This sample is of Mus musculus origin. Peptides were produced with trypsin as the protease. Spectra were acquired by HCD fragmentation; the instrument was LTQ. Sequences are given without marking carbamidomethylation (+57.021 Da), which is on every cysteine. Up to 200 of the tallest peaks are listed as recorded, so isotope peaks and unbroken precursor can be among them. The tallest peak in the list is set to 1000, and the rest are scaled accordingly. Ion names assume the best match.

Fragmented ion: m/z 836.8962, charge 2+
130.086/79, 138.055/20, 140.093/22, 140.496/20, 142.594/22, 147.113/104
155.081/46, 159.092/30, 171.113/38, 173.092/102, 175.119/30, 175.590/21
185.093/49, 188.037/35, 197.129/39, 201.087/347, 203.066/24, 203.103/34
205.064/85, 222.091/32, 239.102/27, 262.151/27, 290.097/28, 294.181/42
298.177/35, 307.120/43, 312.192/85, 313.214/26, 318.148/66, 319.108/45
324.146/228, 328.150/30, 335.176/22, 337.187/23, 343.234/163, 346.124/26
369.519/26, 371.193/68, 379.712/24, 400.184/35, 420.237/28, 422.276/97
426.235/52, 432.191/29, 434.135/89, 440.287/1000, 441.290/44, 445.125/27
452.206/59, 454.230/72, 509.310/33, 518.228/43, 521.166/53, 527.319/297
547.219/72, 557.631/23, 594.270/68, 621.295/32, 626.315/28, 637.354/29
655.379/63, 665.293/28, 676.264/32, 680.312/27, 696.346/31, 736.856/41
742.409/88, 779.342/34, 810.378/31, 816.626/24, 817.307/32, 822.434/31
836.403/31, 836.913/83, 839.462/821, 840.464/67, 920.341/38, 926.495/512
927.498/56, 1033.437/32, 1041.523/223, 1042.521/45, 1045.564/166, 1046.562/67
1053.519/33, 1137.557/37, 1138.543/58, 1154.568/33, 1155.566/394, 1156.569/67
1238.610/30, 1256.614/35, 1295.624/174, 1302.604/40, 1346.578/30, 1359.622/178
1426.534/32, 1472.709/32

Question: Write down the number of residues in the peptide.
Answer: Residues: 16.

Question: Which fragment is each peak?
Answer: [(130.086, "y1-NH3"), (147.113, "y1"), (171.113, "int LG"), (173.092, "a2"), (185.093, "int SP"), (197.129, "int PV"), (201.087, "b2"), (203.066, "int DS"), (205.064, "int GM[+15.9949]"), (294.181, "int PPV"), (318.148, "int LGM[+15.9949]"), (319.108, "int GM[+15.9949]N"), (343.234, "y3"), (371.193, "b4"), (400.184, "int SPSQ"), (420.237, "y8²⁺"), (422.276, "y4-H2O"), (432.191, "int LGM[+15.9949]N"), (434.135, "int GM[+15.9949]ND"), (440.287, "y4"), (441.290, "y4 13C"), (454.230, "b5-CH4SO"), (509.310, "y5-H2O"), (518.228, "b5"), (527.319, "y5"), (655.379, "y6"), (680.312, "y13²⁺"), (736.856, "y14²⁺"), (742.409, "y7"), (817.307, "b8-NH3"), (822.434, "y8-NH3"), (839.462, "y8"), (840.464, "y8 13C"), (926.495, "y9"), (927.498, "y9 13C"), (1041.523, "y10"), (1042.521, "y10 13C"), (1137.557, "y11-H2O"), (1138.543, "y11-NH3"), (1155.566, "y11"), (1156.569, "y11 13C"), (1238.610, "y12-CH4SO"), (1295.624, "y13-CH4SO"), (1302.604, "y12"), (1359.622, "y13"), (1472.709, "y14")]

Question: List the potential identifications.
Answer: AELGM[+15.9949]NDSPSQSPPVK [99%]

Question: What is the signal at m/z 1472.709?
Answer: m/z 1472.709 = y14; the last 14 residues (LGMNDSPSQSPPVK), charge 1+.

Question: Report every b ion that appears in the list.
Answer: b2, b4 and b5.

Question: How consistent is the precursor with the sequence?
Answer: Taking 836.8960 as the calculated m/z, the error equals +0.3 ppm.

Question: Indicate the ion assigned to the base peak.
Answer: m/z 440.287 is due to y4, that is, the last 4 residues (PPVK), charge 1+.